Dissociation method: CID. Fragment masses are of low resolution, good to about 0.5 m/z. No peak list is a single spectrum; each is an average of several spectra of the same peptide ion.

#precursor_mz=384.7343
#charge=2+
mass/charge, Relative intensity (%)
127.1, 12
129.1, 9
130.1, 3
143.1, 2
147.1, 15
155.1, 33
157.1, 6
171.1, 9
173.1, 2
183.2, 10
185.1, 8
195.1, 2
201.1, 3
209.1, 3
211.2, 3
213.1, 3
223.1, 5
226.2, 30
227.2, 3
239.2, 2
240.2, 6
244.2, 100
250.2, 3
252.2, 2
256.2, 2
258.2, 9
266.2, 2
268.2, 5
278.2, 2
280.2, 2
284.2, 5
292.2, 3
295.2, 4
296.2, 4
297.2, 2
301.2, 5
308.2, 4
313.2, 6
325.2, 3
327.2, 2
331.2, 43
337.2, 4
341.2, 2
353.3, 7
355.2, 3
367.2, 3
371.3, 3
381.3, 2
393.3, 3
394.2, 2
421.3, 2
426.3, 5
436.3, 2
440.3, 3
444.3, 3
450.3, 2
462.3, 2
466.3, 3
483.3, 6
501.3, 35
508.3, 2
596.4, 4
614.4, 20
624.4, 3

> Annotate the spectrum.
y_1 = 147.1, y_2 = 244.2, y_3 = 331.2, y_4 = 444.3, y_5 = 501.3, y_6 = 614.4, b_2 = 155.1, b_3 = 268.2, b_4 = 325.2, y_1-H2O = 129.1, y_2-H2O = 226.2, y_3-H2O = 313.2, y_4-H2O = 426.3, y_5-H2O = 483.3, y_6-H2O = 596.4, b_3-H2O = 250.2, a_2 = 127.1, a_3 = 240.2

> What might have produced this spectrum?
GPLGLSPK - 0.99